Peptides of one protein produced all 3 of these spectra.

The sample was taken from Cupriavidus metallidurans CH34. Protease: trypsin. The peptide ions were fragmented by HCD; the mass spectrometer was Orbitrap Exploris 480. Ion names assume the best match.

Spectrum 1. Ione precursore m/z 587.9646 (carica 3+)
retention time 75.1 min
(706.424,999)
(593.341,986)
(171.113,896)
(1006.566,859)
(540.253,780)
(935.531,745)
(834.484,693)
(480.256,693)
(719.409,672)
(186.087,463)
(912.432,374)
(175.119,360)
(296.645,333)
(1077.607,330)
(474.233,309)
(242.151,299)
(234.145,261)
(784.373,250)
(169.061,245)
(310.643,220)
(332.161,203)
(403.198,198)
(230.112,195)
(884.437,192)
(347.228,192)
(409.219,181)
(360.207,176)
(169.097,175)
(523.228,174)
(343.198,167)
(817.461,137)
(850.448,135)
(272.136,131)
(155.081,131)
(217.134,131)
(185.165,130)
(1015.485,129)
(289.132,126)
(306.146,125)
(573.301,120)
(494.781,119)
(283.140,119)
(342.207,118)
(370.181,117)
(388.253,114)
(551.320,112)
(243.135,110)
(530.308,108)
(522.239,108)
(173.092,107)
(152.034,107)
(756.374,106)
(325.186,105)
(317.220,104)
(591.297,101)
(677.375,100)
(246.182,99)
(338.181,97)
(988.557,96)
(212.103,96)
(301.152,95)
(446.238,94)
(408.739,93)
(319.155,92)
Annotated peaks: 246.18 = y2 +VK; 317.22 = y3 +A; 388.25 = y4 +A; 551.32 = y5 +Y; 719.41 = y7 +PA; 360.21 = y7++; 850.45 = y8 +M; 272.14 = b2 +RD; 540.25 = b5 +PNG; 319.16 = b6++ +P; 784.37 = b7 +F; 912.43 = b8 +Q; 522.24 = b9++ +M; 523.23 = b5-NH3; 310.64 = b6-NH3++; 756.37 = a7; 884.44 = a8; 306.15 = int. AYA; 332.16 = int. PAY; 403.20 = int. PAYA; 474.23 = int. PAYAA; 573.30 = int. PAYAAV
Possible identities: {"RDPNGPFQMPAYAAVK": 0.99}
Likely co-fragmented peptide: VAATQLIAAYR, 2+, precursor 588.84. Ions: 171.11 = b2; 175.12 = y1; 242.15 = b3; 338.18 = y2; 343.20 = b4; 409.22 = y3; 480.26 = y4; 593.34 = y5; 706.42 = y6; 834.48 = y7; 935.53 = y8; 1006.57 = y9; 1077.61 = y10

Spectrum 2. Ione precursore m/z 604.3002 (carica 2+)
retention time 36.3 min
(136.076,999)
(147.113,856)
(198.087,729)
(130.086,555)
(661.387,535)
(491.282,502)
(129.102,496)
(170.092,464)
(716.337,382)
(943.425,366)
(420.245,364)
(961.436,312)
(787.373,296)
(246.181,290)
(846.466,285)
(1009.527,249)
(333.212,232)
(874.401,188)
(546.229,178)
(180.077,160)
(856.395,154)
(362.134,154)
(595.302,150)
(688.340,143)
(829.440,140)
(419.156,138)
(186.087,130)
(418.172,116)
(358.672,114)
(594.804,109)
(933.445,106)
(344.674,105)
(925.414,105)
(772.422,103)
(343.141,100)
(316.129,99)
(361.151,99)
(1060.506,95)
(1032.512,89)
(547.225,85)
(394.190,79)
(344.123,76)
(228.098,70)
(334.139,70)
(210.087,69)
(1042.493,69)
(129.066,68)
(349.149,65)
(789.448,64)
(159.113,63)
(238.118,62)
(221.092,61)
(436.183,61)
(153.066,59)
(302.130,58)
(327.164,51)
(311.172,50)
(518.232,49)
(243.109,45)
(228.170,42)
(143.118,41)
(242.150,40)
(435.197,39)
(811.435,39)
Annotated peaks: 147.11 = y1 +K; 246.18 = y2 +V; 333.21 = y3 +S; 420.25 = y4 +S; 491.28 = y5 +A; 661.39 = y7 +GI; 789.45 = y8 +Q; 846.47 = y9 +G; 1009.53 = y10 +Y; 362.13 = b3 +[Gln->pyro-Glu]-QSY; 419.16 = b4 +G; 129.10 = y1-H2O; 130.09 = y1-NH3; 228.17 = y2-H2O; 772.42 = y8-NH3; 829.44 = y9-NH3; 344.12 = b3-H2O; 334.14 = a3; 595.30 = p-H2O++; 186.09 = int. GQ; 221.09 = int. YG; 242.15 = int. GIA; 243.11 = int. GQG; 349.15 = int. YGQ; 436.18 = int. SYGQ; 136.08 = imm Y
Possible identities: {"[Gln->pyro-Glu]-QSYGQGIASSVK": 0.99}

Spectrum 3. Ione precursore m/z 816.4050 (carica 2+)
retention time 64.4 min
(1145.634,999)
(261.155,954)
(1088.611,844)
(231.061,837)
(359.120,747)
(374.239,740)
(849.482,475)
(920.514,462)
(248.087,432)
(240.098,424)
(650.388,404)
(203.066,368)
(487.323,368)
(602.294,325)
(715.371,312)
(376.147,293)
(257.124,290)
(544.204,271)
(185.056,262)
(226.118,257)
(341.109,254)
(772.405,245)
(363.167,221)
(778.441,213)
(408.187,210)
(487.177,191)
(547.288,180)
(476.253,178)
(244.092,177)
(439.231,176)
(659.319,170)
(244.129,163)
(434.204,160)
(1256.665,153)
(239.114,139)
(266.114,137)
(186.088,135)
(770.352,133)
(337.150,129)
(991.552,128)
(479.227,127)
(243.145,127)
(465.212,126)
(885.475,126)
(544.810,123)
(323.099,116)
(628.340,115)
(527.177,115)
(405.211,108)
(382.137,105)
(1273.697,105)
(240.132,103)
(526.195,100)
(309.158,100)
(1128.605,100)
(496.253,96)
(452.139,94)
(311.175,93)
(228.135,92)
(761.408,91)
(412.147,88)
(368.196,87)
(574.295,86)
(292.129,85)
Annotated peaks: 261.16 = y2 +NK; 374.24 = y3 +I; 487.32 = y4 +I; 650.39 = y5 +Y; 778.44 = y6 +Q; 849.48 = y7 +A; 920.51 = y8 +A; 991.55 = y9 +A; 1088.61 = y10 +P; 544.81 = y10++; 1145.63 = y11 +G; 1273.70 = y12 +Q; 231.06 = b2 +DD; 359.12 = b3 +Q; 487.18 = b4 +Q; 544.20 = b5 +G; 243.15 = y2-H2O; 244.13 = y2-NH3; 761.41 = y6-NH3; 1128.61 = y11-NH3; 1256.67 = y12-NH3; 341.11 = b3-H2O; 526.20 = b5-H2O; 527.18 = b5-NH3; 203.07 = a2; 186.09 = int. QG; 226.12 = int. GPA; 228.14 = int. IN; 240.13 = int. PAA; 244.09 = int. DQ; 257.12 = int. QQ; 292.13 = int. QY; 363.17 = int. AQY; 405.21 = int. QYI; 434.20 = int. AAQY; 439.23 = int. PAAAQ; 476.25 = int. AQYI; 602.29 = int. PAAAQY
Possible identities: {"DDQQGPAAAQYIINK": 0.99}

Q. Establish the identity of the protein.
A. Leucine/isoleucine/valine transporter subunit, periplasmic-binding component of ABC superfamily (livK1, Q1LKG9).

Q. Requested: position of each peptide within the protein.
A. DDQQGPAAAQYIINK (150-164), QSYGQGIASSVK (177-188), RDPNGPFQMPAYAAVK (299-314).

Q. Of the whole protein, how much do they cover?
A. 43 of the 375 residues, or 11%.